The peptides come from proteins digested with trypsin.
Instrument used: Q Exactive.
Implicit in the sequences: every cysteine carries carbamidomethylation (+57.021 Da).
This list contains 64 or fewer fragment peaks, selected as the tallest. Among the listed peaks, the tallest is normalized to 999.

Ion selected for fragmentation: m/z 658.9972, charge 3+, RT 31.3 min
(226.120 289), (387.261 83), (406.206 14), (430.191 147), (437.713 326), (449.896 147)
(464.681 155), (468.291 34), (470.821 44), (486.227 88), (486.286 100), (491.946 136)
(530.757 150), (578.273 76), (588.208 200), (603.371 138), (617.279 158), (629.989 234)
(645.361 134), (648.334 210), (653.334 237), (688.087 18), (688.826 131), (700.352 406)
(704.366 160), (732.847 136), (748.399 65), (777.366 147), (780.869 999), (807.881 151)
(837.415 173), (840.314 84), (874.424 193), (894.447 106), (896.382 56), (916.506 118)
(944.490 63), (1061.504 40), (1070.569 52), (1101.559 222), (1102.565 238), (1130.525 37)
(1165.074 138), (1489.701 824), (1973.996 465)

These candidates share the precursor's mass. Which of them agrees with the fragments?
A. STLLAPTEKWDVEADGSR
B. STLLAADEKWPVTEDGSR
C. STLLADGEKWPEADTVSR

C = STLLADGEKWPEADTVSR. The counts of b and y ions that match are 5 for A, 5 for B and 12 for C.

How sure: very strong, 99%
Peak labels:
m/z 648.334: y_6
m/z 777.366: y_7
m/z 874.424: y_8
m/z 437.713: y_8++
m/z 530.757: y_9++
m/z 1489.701: y_13
m/z 780.869: y_14++
m/z 837.415: y_15++
m/z 944.490: y_17++
m/z 629.989: y_17+++
m/z 486.286: b_5
m/z 1101.559: b_10
m/z 807.881: b_15++
m/z 468.291: b_5-H2O
m/z 653.334: parent-NH3+++
m/z 430.191: internal DGEK
m/z 1102.565: b_10 isotope